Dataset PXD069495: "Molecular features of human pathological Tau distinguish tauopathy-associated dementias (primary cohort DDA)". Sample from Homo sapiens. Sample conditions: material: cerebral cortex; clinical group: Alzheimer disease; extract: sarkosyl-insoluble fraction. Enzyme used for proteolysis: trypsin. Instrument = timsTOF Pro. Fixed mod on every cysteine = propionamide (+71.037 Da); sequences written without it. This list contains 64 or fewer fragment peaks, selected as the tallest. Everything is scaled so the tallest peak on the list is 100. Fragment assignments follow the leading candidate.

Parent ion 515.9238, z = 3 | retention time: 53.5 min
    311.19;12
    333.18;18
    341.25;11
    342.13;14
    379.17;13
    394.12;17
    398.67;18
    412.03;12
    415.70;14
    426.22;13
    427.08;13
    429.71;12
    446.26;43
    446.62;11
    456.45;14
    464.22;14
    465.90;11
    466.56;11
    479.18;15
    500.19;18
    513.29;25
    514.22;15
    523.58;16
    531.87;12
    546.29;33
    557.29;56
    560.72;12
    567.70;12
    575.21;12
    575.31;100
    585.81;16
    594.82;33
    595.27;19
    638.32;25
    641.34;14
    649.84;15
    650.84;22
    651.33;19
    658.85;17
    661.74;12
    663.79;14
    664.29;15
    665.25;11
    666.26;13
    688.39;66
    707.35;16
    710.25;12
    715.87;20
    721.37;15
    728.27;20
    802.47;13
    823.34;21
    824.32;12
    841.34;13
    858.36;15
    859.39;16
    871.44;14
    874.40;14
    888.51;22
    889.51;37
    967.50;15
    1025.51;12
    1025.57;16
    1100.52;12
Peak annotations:
333.18 → y3
446.26 → y4
575.31 → y5
688.39 → y6
888.51 → y8
1025.57 → y9
513.29 → y9 2+
594.82 → y10 2+
658.85 → y11 2+
715.87 → y12 2+
858.36 → b7
1100.52 → b9
557.29 → y5-H2O
585.81 → y10-H2O 2+
649.84 → y11-H2O 2+
707.35 → y12-NH3 2+
728.27 → b6-NH3
841.34 → b7-NH3
Interpretation: DNQYHSLLELGEK (confidence 99%)
Mods: none
Molecular formula: C67H104N18O24
Matched intensity: 43%
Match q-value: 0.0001
Taxon: Homo sapiens